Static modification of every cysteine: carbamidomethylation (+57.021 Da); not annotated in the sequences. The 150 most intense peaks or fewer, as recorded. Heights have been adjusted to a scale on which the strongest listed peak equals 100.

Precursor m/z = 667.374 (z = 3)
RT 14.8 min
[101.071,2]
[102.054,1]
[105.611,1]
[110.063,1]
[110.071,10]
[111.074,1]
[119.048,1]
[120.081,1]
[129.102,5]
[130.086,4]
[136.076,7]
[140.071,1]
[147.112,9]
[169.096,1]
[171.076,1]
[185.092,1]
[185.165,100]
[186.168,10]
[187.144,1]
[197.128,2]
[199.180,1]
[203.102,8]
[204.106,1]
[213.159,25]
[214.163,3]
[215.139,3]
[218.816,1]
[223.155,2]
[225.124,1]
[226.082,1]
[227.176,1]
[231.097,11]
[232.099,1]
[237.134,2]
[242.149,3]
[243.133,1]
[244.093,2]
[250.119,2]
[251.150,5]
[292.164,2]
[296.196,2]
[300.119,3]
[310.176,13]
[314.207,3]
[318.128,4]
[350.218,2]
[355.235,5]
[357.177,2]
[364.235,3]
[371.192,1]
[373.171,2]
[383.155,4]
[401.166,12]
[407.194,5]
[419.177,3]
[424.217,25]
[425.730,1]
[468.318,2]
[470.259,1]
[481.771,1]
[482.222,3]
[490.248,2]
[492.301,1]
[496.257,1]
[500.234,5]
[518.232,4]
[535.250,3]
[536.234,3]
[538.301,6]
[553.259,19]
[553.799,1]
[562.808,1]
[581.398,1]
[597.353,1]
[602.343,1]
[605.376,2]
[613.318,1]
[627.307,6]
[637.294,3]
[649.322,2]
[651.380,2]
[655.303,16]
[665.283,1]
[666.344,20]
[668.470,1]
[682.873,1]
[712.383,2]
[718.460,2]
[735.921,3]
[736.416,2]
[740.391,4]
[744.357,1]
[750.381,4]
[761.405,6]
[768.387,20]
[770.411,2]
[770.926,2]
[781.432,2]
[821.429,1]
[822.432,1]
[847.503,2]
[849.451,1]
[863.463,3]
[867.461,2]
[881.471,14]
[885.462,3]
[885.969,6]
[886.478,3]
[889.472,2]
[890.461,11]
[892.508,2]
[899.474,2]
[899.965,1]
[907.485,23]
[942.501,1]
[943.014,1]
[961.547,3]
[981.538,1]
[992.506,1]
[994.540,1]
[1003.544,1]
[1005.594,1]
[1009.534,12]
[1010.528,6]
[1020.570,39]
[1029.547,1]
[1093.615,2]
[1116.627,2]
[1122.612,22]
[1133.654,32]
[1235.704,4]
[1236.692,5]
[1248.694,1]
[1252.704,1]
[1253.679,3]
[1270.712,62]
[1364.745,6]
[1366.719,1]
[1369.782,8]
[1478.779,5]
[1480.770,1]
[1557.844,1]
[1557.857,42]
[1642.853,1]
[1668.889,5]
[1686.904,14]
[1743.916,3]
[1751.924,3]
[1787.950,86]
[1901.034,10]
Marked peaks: 147.11 y(1) +K; 310.18 y(2) +Y; 424.22 y(3) +N; 553.26 y(4) +E; 907.49 y(7) +QLL; 1020.57 y(8) +I; 1133.65 y(9) +L; 1270.71 y(10) +H; 1369.78 y(11) +V; 735.92 y(12)++ +T; 1557.86 y(13) +S; 1686.90 y(14) +E; 1787.95 y(15) +T; 1901.03 y(16) +I; 213.16 b(2) +VI; 314.21 b(3) +T; 867.46 b(8); 1093.62 b(10) +LI; 129.10 y(1)-H2O; 130.09 y(1)-NH3; 292.16 y(2)-H2O; 407.19 y(3)-NH3; 535.25 y(4)-H2O; 536.23 y(4)-NH3; 649.32 y(5)-NH3; 889.47 y(7)-H2O; 890.46 y(7)-NH3; 1003.54 y(8)-NH3; 1116.63 y(9)-NH3; 1252.70 y(10)-H2O; 1253.68 y(10)-NH3; 770.93 y(13)-NH3++; 1668.89 y(14)-H2O; 885.97 y(15)-NH3++; 942.50 y(16)-NH3++; 296.20 b(3)-H2O; 613.32 b(6)-H2O; 712.38 b(7)-H2O; 849.45 b(8)-H2O; 481.77 b(9)-H2O++; 602.34 b(11)-H2O++; 185.17 a(2); 187.14 int. IT-CO; 197.13 int. IT-H2O; 199.18 int. LI-CO; 203.10 int. TE-CO; 215.14 int. IT; 223.16 int. HL-CO; 225.12 int. LE-H2O; 226.08 int. EN-H2O; 227.18 int. LI; 231.10 int. TE; 237.13 int. VH; 242.15 int. IQ; 243.13 int. LE; 244.09 int. EN; 251.15 int. HL; 300.12 int. TES-H2O; 318.13 int. TES; 350.22 int. VHL; 355.24 int. LIQ; 357.18 int. LEN; 364.24 int. HLI; 419.18 int. TEST; 468.32 int. LIQL; 470.26 int. LLEN; 101.07 imm(Q); 102.05 imm(E); 110.07 imm(H); 136.08 imm(Y); 111.07 imm(H) iso1; 186.17 a(2) iso1; 204.11 int. TE-CO iso1; 214.16 b(2) iso1; 232.10 int. TE iso1; 886.48 y(15)-NH3++ iso1
Top candidate: VITESTVHLIQLLENYK
Conf.: 99%
Formula: C91H150N22O28 | Explained intensity: 72% | Bond coverage: 14 of 16 | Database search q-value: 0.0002 | Neutral mass: 1999.100 Da | Order not fixed by the main ion series: Q11-L13

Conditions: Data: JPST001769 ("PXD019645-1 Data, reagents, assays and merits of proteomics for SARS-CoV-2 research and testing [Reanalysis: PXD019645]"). The proteins had been digested by trypsin. Instrument used: Orbitrap Fusion Lumos.